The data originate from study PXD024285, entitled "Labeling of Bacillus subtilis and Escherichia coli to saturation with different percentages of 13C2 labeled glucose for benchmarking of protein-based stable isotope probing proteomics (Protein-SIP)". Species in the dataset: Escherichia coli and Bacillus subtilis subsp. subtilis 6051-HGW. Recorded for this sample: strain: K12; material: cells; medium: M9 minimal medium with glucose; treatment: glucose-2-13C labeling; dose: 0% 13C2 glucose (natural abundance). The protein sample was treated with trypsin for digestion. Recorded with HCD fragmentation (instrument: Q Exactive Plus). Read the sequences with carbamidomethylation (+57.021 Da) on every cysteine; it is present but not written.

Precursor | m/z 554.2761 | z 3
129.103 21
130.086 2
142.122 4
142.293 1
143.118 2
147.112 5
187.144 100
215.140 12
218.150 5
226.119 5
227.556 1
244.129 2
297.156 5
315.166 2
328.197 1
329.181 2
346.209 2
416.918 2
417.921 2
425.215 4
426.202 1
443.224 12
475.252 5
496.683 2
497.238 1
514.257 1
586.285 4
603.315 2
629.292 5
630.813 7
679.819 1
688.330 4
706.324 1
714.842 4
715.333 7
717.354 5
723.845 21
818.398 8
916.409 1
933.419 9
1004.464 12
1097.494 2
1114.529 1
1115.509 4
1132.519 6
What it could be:
1. TIADKQADTNQEQAK (confidence 0.99)
Modified residues: none; Formula: C67H113N21O28; Matched intensity: 87%; Bonds covered: 13 of 14; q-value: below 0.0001; Protein: Sec-independent protein translocase protein TatA (tatA, P69430); Observed mass: 1659.806 Da; Stretches of unproven order: T1-I2
Identified fragments: 129.103 = y1-H2O | 130.086 = y1-NH3 | 147.112 = y1 | 187.144 = a2 | 215.140 = b2 | 218.150 = y2 | 244.129 = internal-DK | 315.166 = internal-ADK | 328.197 = y3-H2O | 329.181 = b6(2+) | 346.209 = y3 | 443.224 = internal-ADKQ | 475.252 = y4 | 586.285 = y5-NH3 | 603.315 = y5 | 630.813 = y11(2+) | 679.819 = y12-NH3(2+) | 688.330 = y12(2+) | 714.842 = y13-H2O(2+) | 715.333 = y13-NH3(2+) | 717.354 = y6 | 723.845 = y13(2+) | 818.398 = y7 | 916.409 = y8-NH3 | 933.419 = y8 | 1004.464 = y9 | 1115.509 = y10-NH3 | 1132.519 = y10